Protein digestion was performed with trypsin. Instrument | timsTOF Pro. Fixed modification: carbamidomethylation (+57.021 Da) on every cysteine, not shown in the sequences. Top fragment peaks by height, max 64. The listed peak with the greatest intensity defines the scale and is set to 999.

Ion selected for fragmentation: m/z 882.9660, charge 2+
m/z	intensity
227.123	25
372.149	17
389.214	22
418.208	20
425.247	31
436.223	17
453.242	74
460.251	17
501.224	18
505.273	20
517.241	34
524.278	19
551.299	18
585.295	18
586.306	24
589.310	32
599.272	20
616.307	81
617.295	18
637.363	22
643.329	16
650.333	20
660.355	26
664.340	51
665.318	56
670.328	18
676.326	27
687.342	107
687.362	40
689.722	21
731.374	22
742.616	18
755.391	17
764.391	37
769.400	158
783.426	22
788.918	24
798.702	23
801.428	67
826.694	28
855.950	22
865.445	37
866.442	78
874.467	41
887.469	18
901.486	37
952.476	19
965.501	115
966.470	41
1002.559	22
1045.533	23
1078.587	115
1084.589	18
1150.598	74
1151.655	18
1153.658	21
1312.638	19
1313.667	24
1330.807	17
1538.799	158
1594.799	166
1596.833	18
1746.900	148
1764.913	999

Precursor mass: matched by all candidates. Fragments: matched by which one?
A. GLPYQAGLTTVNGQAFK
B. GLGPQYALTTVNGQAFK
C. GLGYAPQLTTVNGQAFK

Answer: B
b and y ions that find a matching peak: 6 for A, 9 for B and 7 for C.

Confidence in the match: 99%
Identified fragments: {"y6": 664.34, "y9": 965.50, "y10": 1078.59, "y14^2+": 769.40, "y15": 1594.80, "b5": 453.24, "b6": 616.31, "b7": 687.34, "b9": 901.49, "y15-18^2+": 788.92, "b5-17": 436.22, "b6-17": 599.27, "b7-17": 670.33, "a5": 425.25, "precursor": 1764.91}